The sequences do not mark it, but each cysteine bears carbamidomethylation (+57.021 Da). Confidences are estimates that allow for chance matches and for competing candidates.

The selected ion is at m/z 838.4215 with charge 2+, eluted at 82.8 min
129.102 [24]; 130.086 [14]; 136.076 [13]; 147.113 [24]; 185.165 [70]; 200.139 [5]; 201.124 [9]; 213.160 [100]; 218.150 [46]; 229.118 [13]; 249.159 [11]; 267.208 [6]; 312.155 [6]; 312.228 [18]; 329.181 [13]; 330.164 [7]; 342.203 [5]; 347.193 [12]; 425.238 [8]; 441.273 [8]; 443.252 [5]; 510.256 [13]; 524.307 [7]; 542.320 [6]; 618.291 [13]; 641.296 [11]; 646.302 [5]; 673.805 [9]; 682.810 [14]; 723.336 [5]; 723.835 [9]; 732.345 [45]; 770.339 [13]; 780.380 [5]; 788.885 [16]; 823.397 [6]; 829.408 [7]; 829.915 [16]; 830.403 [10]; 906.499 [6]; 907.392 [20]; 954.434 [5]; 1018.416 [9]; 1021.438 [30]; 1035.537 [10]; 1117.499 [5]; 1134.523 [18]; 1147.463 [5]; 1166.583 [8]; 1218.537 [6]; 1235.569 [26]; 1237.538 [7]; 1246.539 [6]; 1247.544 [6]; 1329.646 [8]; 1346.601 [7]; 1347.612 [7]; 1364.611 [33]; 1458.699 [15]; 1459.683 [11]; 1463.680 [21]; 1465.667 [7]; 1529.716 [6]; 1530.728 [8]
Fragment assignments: y1 +K 147.113; y2 +A 218.150; y3 +E 347.193; y4 +Y 510.256; y5 +M 641.296; y6 +E 770.339; y7 +H 907.392; y8 +N 1021.438; y9 +L 1134.523; y10 +T 1235.569; y10++ 618.291; y11 +E 1364.611; y11++ 682.810; y12 +V 1463.680; y12++ 732.345; y13++ +L 788.885; b2 +VL 213.160; b3 +V 312.228; b4 +E 441.273; b5 +T 542.320; b8 +LNH 906.499; b9 +E 1035.537; b10 +M 1166.583; b11 +Y 1329.646; b12 +E 1458.699; b13 +A 1529.716; y1-H2O 129.102; y1-NH3 130.086; y2-H2O 200.139; y2-NH3 201.124; y3-H2O 329.181; y3-NH3 330.164; y9-NH3 1117.499; y10-NH3 1218.537; y11-H2O 1346.601; y11-H2O++ 673.805; y12-H2O++ 723.336; y12-NH3++ 723.835; y13-NH3++ 780.380; b5-H2O 524.307; a2 185.165; prec-H2O++ 829.408; prec-NH3++ 829.915; VE internal 229.118; LVE internal 342.203; LVET internal 443.252; Y immonium 136.076; y11-H2O 13C 1347.612; b13 13C 1530.728
Best match: VLVETLNHEMYEAK
P(correct): 0.99
Calculated monoisotopic mass: 1674.8287 Da | Precursor error: -0.2 ppm | Bonds covered: 13 of 13 | Organism: Homo sapiens | Residues the ladder does not order: none

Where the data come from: This one is from Homo sapiens. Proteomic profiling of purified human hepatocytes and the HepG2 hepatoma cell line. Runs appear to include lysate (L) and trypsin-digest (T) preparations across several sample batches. Sample conditions: method: Q Exactive, LC-MS/MS. Peptide fragmentation: HCD.